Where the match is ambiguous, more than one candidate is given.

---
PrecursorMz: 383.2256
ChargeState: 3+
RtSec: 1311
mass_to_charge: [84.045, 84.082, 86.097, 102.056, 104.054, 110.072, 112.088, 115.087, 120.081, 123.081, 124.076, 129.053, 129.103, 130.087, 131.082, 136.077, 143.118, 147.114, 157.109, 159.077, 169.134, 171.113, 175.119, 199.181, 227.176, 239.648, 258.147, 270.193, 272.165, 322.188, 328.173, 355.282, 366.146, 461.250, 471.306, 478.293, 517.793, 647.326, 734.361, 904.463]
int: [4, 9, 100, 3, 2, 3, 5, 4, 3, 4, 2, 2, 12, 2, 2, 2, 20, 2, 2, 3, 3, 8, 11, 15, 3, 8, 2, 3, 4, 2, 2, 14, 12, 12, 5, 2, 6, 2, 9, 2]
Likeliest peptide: ILGLSADRFR [99%]
Formula: C51H86N16O14
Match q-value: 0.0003
Protein: histidine kinase (NITMOv2_1112, A0A0K2G9B4)
Location: 462-471
Peak annotations:
| m/z | ion |
|---|---|
| 175.119 | y1 |
| 322.188 | y2 |
| 478.293 | y3 |
| 239.648 | y3 2+ |
| 461.250 | y8 2+ |
| 517.793 | y9 2+ |
| 227.176 | b2 |
| 157.109 | y1-H2O |
| 647.326 | y5-NH3 |
| 734.361 | y6-NH3 |
| 904.463 | y8-NH3 |
| 199.181 | a2 |
| 131.082 | int SA-CO |
| 143.118 | int LG-CO |
| 159.077 | int SA |
| 171.113 | int LG |
| 258.147 | int GLS |
| 86.097 | immonium L/I |
| 112.088 | immonium R-NH3 |
| 120.081 | immonium F |

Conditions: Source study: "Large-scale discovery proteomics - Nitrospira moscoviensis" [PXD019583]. This one is from Nitrospira moscoviensis. The sample: strain: M-1; genome: NZ_CP011801.1; material: cells; medium: NOB mineral salts medium with nitrite; setting: membrane bioreactor, steady state; extract: membrane protein fraction (DDM solubilised). Proteolysis: trypsin. Spectrometer: Q Exactive.